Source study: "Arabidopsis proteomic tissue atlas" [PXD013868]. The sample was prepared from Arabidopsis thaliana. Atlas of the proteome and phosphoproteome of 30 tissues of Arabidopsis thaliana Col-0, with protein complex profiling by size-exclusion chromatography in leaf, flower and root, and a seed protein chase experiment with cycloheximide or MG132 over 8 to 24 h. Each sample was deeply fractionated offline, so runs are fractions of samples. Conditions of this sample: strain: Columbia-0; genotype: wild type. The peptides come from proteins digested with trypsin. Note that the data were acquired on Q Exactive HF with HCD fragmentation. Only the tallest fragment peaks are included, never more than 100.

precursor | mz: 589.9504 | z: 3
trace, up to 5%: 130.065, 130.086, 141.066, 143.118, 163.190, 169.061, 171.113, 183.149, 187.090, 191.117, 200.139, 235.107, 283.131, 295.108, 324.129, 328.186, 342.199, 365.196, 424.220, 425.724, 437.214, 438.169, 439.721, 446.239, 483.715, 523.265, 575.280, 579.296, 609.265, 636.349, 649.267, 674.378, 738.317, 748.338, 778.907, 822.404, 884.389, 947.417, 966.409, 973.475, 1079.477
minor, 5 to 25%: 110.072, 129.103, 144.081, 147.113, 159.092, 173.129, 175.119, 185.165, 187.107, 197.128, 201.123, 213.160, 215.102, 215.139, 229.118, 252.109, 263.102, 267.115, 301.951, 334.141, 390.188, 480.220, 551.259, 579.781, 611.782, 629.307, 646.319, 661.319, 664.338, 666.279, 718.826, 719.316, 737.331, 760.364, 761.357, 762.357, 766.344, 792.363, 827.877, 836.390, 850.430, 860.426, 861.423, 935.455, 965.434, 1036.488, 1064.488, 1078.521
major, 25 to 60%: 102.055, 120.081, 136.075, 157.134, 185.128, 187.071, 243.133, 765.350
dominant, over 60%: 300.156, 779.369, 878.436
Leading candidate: LAFDVWDM[Oxidation]KAEEAAR (prob. 99%)
Mods: oxidation on M8; Monoisotopic mass: 1766.8298 Da; Matched intensity: 21%; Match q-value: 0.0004; Neutral mass: 1766.829 Da
Fragment matches: {"120.081": "immonium F", "157.134": "a2", "102.055": "immonium E", "185.128": "b2", "792.363": "y13(2+)", "611.782": "y10(2+)", "175.119": "y1", "646.319": "y6", "159.092": "immonium W", "760.364": "y13-CH4SO(2+)", "718.826": "y12(2+)", "827.877": "y14(2+)", "1036.488": "y9", "579.781": "y10-CH4SO(2+)", "661.319": "y11(2+)", "575.280": "y5", "446.239": "y4"}